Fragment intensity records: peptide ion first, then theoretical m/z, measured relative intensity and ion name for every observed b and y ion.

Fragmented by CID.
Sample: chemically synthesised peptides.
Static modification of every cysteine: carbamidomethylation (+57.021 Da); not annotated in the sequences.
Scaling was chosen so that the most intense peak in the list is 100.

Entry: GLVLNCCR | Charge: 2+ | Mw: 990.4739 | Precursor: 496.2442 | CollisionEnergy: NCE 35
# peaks
1) 171.113|10 [b2]
2) 175.119|6 [y1]
3) 270.181|51 [b3]
4) 335.150|15 [y2]
5) 361.657|10 [y5 2+]
6) 383.265|25 [b4]
7) 411.191|91 [y6 2+]
8) 467.733|5 [y7 2+]
9) 609.223|92 [y4]
10) 657.339|5 [b6]
11) 722.307|100 [y5]
12) 817.370|3 [b7]
13) 821.376|19 [y6]
//

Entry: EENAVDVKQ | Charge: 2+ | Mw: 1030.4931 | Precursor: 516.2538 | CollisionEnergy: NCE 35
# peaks
1) 147.076|2 [y1]
2) 259.092|5 [b2]
3) 275.171|47 [y2]
4) 373.135|2 [b3]
5) 374.240|23 [y3]
6) 387.211|6 [y7 2+]
7) 443.219|2 [b8 2+]
8) 444.173|6 [b4]
9) 489.267|100 [y4]
10) 543.241|8 [b5]
11) 588.335|39 [y5]
12) 658.268|9 [b6]
13) 659.372|12 [y6]
14) 757.336|11 [b7]
15) 773.415|12 [y7]
16) 885.431|6 [b8]
//

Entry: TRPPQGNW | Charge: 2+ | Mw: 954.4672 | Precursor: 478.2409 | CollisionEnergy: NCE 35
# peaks
1) 205.097|12 [y1]
2) 258.156|57 [b2]
3) 319.140|4 [y2]
4) 376.162|13 [y3]
5) 452.262|2 [b4]
6) 580.320|15 [b5]
7) 637.342|4 [b6]
8) 698.326|100 [y6]
9) 751.385|19 [b7]
//

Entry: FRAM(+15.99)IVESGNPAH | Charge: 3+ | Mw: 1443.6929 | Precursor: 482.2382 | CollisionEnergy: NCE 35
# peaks
1) 156.077|2 [y1]
2) 291.635|8 [y6 2+]
3) 304.177|9 [b2]
4) 318.170|14 [b5 2+]
5) 324.167|16 [y3]
6) 356.156|12 [y7 2+]
7) 367.705|100 [b6 2+]
8) 405.691|5 [y8 2+]
9) 432.226|68 [b7 2+]
10) 438.210|15 [y4]
11) 462.233|13 [y9 2+]
12) 475.742|42 [b8 2+]
13) 495.231|41 [y5]
14) 504.253|15 [b9 2+]
15) 522.249|6 [b4]
16) 561.274|15 [b10 2+]
17) 582.263|49 [y6]
18) 635.333|35 [b5]
19) 645.319|2 [b12 2+]
20) 711.306|80 [y7]
21) 734.402|20 [b6]
22) 810.374|2 [y8]
23) 863.444|6 [b7]
//

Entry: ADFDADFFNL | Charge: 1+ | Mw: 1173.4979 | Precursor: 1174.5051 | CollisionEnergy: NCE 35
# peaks
1) 449.167|4 [b4]
2) 520.204|3 [b5]
3) 540.282|4 [y4]
4) 635.231|8 [b6]
5) 655.309|4 [y5]
6) 726.346|4 [y6]
7) 782.299|43 [b7]
8) 841.373|3 [y7]
9) 929.368|100 [b8]
10) 988.441|8 [y8]
11) 1043.411|60 [b9]
12) 1103.468|4 [y9]
//

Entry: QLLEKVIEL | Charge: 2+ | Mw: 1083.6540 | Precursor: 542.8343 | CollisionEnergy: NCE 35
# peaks
1) 242.150|9 [b2]
2) 261.145|18 [y2]
3) 355.234|16 [b3]
4) 356.224|6 [b6 2+]
5) 365.721|4 [y6 2+]
6) 374.229|9 [y3]
7) 412.766|85 [b7 2+]
8) 422.263|4 [y7 2+]
9) 477.287|100 [b8 2+]
10) 478.805|3 [y8 2+]
11) 484.277|4 [b4]
12) 601.392|6 [y5]
13) 711.440|12 [b6]
14) 730.435|6 [y6]
15) 824.524|36 [b7]
16) 843.519|10 [y7]
17) 953.567|13 [b8]
//

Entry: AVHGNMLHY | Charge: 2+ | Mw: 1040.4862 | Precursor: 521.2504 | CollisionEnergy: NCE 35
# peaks
1) 182.081|2 [y1]
2) 308.172|8 [b3]
3) 319.140|7 [y2]
4) 365.193|1 [b4]
5) 430.713|37 [b8 2+]
6) 432.224|2 [y3]
7) 436.198|100 [y7 2+]
8) 485.732|4 [y8 2+]
9) 610.277|2 [b6]
10) 677.308|2 [y5]
11) 723.361|13 [b7]
12) 734.329|19 [y6]
13) 860.420|2 [b8]
14) 871.388|5 [y7]
//

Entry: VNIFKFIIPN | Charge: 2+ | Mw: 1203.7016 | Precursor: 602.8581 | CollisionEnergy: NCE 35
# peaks
1) 214.119|7 [b2]
2) 230.114|64 [y2]
3) 327.203|6 [b3]
4) 343.198|18 [y3]
5) 366.226|1 [y6 2+]
6) 456.282|4 [y4]
7) 474.271|10 [b4]
8) 488.305|3 [b8 2+]
9) 496.302|6 [y8 2+]
10) 536.831|10 [b9 2+]
11) 553.324|15 [y9 2+]
12) 731.445|7 [y6]
13) 749.434|2 [b6]
14) 862.519|22 [b7]
15) 878.513|12 [y7]
16) 975.603|100 [b8]
17) 991.598|8 [y8]
//

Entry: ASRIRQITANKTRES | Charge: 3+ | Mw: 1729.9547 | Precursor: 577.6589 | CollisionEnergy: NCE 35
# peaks
1) 292.685|20 [b5 2+]
2) 310.672|4 [y5 2+]
3) 315.178|11 [b3]
4) 356.714|15 [b6 2+]
5) 367.693|7 [y6 2+]
6) 391.194|20 [y3]
7) 403.212|4 [y7 2+]
8) 413.256|7 [b7 2+]
9) 428.262|4 [b4]
10) 453.736|13 [y8 2+]
11) 463.780|11 [b8 2+]
12) 492.241|30 [y4]
13) 499.299|100 [b9 2+]
14) 510.278|4 [y9 2+]
15) 556.320|46 [b10 2+]
16) 584.363|4 [b5]
17) 620.336|43 [y5]
18) 652.357|13 [y11 2+]
19) 670.891|7 [b12 2+]
20) 708.900|46 [y12 2+]
21) 734.379|28 [y6]
22) 748.942|7 [b13 2+]
23) 786.950|4 [y13 2+]
24) 805.416|37 [y7]
25) 813.463|7 [b14 2+]
26) 906.464|22 [y8]
27) 1019.548|7 [y9]
28) 1147.607|4 [y10]
//

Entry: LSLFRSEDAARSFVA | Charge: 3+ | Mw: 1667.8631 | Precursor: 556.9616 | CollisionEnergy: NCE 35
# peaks
1) 189.123|2 [y2]
2) 201.123|5 [b2]
3) 417.229|4 [b7 2+]
4) 474.743|5 [b8 2+]
5) 510.261|4 [b9 2+]
6) 526.754|1 [y10 2+]
7) 545.780|4 [b10 2+]
8) 579.325|2 [y5]
9) 604.805|4 [y11 2+]
10) 623.831|3 [b11 2+]
11) 650.362|5 [y6]
12) 667.347|4 [b12 2+]
13) 678.339|15 [y12 2+]
14) 721.399|5 [y7]
15) 734.881|45 [y13 2+]
16) 740.881|100 [b13 2+]
17) 778.397|15 [y14 2+]
18) 790.415|84 [b14 2+]
19) 836.426|3 [y8]
20) 948.479|1 [b8]
//

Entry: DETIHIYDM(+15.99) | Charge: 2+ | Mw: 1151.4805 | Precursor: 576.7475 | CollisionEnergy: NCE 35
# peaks
1) 166.053|16 [y1]
2) 245.077|26 [b2]
3) 281.080|37 [y2]
4) 298.637|16 [b5 2+]
5) 346.124|21 [b3]
6) 347.647|16 [y5 2+]
7) 355.179|11 [b6 2+]
8) 444.144|32 [y3]
9) 454.713|58 [y7 2+]
10) 459.209|11 [b4]
11) 494.225|79 [b8 2+]
12) 519.234|11 [y8 2+]
13) 557.228|21 [y4]
14) 596.267|32 [b5]
15) 694.286|21 [y5]
16) 709.352|32 [b6]
17) 807.371|11 [y6]
18) 872.415|79 [b7]
19) 908.418|37 [y7]
20) 987.442|100 [b8]
//

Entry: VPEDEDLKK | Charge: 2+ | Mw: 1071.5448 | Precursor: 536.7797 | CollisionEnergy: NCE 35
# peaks
1) 197.128|2 [b2]
2) 326.171|1 [b3]
3) 388.292|6 [y3]
4) 438.719|2 [y7 2+]
5) 441.198|4 [b4]
6) 487.245|100 [y8 2+]
7) 503.319|2 [y4]
8) 570.241|1 [b5]
9) 632.361|4 [y5]
10) 685.268|7 [b6]
11) 747.388|4 [y6]
12) 798.352|3 [b7]
13) 876.431|8 [y7]
14) 926.447|7 [b8]
15) 973.484|4 [y8]
//